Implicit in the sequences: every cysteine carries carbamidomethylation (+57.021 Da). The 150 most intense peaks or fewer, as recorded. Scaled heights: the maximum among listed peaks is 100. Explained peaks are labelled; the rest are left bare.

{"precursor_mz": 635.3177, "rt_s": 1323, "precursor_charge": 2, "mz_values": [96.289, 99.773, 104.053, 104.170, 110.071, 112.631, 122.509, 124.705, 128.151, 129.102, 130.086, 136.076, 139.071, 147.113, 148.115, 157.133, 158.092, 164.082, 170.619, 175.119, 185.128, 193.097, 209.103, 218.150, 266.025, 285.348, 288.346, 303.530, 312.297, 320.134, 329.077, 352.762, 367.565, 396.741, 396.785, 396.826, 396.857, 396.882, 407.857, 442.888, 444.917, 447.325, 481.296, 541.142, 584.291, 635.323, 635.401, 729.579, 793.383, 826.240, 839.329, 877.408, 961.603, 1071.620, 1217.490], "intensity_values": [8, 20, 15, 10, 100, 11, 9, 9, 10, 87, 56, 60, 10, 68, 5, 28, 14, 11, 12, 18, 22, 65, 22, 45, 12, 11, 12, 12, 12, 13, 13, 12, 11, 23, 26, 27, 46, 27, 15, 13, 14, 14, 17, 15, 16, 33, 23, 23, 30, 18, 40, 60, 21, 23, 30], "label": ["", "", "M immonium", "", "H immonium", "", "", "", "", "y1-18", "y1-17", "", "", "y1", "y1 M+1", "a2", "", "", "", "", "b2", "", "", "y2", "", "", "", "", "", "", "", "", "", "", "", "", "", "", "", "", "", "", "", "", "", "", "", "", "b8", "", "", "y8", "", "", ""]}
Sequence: AIAHAEAEQMAK
Confidence in the match: high, 90%
Other contenders: none in contention
Theoretical neutral mass: 1268.6183 Da
Error: +2.0 ppm
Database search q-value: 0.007
Residues whose order the peaks leave open: A1-I2, A3-H4, A5-E8, Q9-M10

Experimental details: Sample source (organism): Schistosoma mansoni. Experimental condition: material: esophageal fragment; time: adult, 45 days after mouse infection. Enzyme used for proteolysis: trypsin.